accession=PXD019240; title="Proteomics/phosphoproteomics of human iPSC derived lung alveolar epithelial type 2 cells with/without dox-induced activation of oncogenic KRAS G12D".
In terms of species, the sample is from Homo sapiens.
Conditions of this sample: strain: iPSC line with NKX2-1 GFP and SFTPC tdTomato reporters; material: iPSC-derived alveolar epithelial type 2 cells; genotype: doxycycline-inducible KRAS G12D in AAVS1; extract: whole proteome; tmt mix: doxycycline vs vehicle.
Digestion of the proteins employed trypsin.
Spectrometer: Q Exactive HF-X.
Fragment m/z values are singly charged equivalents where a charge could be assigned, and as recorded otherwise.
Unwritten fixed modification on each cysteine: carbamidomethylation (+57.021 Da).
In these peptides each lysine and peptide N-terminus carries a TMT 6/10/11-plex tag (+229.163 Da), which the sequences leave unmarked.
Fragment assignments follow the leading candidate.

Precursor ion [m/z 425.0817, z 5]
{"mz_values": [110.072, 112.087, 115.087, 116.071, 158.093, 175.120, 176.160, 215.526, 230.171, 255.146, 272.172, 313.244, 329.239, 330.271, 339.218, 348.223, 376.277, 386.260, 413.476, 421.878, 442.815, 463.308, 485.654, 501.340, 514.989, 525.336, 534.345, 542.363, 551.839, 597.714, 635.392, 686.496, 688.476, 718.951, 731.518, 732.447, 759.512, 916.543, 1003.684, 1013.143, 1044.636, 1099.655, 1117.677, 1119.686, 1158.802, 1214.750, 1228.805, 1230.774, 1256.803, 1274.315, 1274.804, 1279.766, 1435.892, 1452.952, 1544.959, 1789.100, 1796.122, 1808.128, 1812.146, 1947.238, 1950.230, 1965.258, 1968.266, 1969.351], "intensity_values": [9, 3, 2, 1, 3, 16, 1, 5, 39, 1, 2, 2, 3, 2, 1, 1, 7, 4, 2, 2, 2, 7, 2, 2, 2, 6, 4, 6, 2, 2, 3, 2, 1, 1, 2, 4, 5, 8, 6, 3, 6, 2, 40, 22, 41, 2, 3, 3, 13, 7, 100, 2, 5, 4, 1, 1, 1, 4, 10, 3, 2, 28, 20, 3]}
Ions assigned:
ion	m/z
y1	175.120
y8	1435.892
b1	329.239
b2	686.496
b7	1452.952
y1-NH3	158.093
imm. H	110.072
imm. R-NH3	112.087
cleaved tag	230.171
Top hit: VKPPKTNHKR, 0.90
PTMs: only the fixed ones | Calculated mass: 2120.3718 Da | Precursor error: +0.2 ppm | Bond coverage: 4 of 9 | From protein: Zinc finger protein 512 (ZNF512, Q96ME7) | Position in protein: 555-564 | Protein's organism: Homo sapiens | Precursor neutral mass: 2120.372 Da | Order not fixed by the main ion series: P3-N7, H8-K9